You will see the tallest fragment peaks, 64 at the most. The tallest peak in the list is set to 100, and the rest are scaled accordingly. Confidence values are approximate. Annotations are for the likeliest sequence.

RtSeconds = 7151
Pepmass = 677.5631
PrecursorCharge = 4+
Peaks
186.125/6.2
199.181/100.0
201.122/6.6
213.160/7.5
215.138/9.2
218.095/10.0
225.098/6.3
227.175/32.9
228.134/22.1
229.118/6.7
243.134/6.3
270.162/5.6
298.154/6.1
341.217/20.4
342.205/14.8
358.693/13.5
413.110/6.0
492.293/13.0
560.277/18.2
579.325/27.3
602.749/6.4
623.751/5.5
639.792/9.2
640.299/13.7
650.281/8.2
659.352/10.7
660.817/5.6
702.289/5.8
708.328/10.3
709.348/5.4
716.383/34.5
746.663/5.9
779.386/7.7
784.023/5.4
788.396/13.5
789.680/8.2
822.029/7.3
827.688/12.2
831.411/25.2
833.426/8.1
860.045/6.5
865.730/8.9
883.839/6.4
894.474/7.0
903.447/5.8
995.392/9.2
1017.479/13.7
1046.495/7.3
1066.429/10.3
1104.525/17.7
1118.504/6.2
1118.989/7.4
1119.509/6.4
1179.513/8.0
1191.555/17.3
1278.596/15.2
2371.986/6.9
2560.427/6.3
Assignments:
492.293	y(4)
579.325	y(5) +S
716.383	y(6) +H
358.693	y(6)^2+
831.411	y(7) +D
1017.479	y(8) +W
1104.525	y(9) +S
1191.555	y(10) +S
1278.596	y(11) +S
639.792	y(11)^2+
708.328	y(12)^2+ +H
1118.504	y(19)^2+
789.680	y(20)^3+ +M
827.688	y(21)^3+ +N
227.175	b(2) +IL
341.217	b(3) +N
199.181	a(2)
225.098	int(HS)
228.134	int(LN)
640.299	y(11)^2+ 13C
Candidate: ILNMSDFRDEAHSSSWDHSAFVR
Probability correct: 0.99
Calculated mass: 2706.2245 Da | Precursor error: -0.4 ppm | Intensity explained: 59% | Backbone bonds with an ion: 12 of 22 | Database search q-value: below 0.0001 | Observed mass: 2706.223 Da | Order not fixed by the main ion series: S5-A11, A20-R23

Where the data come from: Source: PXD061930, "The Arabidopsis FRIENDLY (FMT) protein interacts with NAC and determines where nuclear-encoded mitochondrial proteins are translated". The sample is from Arabidopsis thaliana. The sample: material: seedlings; time: 8 days growth, 6 h biotin labelling; medium: liquid medium; extract: streptavidin-purified biotinylated proteins, on-bead trypsin digest. For digestion, trypsin was used. Instrument | Q Exactive Plus.